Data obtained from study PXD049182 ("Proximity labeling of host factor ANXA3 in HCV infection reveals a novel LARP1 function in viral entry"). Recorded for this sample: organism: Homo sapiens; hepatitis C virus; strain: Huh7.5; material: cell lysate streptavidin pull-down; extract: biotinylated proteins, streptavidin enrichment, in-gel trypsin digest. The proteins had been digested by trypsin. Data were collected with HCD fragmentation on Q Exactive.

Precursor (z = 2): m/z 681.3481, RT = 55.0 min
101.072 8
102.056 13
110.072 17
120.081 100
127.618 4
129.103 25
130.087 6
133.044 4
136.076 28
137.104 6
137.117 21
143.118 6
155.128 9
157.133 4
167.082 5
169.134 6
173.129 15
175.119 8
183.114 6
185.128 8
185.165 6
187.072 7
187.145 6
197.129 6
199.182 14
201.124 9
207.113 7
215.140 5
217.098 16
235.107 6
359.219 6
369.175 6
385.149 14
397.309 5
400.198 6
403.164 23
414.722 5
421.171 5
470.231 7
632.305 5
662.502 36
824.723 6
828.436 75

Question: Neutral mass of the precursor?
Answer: That works out to 1360.682 Da: (m/z − 1.00728) × 2.

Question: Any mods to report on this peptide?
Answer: Yes. Modification list: a heavy SILAC label on K13.

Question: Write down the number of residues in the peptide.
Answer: Number of residues: 13.

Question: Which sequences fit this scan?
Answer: EGFSIPVSADGFK(+8) (confidence 99%)

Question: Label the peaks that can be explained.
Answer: [(120.081, "imm F"), (828.436, "y8+"), (403.164, "b4-H2O+"), (137.117, "y1-H2O+"), (217.098, "internal-FS-H2O"), (173.129, "internal-SI-CO"), (102.056, "a1+"), (201.124, "internal-SI"), (155.128, "y1+"), (207.113, "internal-FS-CO"), (187.072, "b2+"), (197.129, "internal-PV"), (359.219, "y3+"), (183.114, "internal-SI-H2O"), (169.134, "internal-PV-CO"), (235.107, "internal-FS"), (414.722, "y8++"), (632.305, "y6+"), (421.171, "b4+")]

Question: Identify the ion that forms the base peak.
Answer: m/z 120.081 is imm F: the immonium ion of phenylalanine.

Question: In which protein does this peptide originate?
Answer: RanBP2-like and GRIP domain-containing protein 3 (RGPD3, A6NKT7, Homo sapiens), residues 912 to 924; number of other genes with the same peptide: 4.

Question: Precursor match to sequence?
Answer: Calculated m/z 681.3450 implies an error of +4.6 ppm.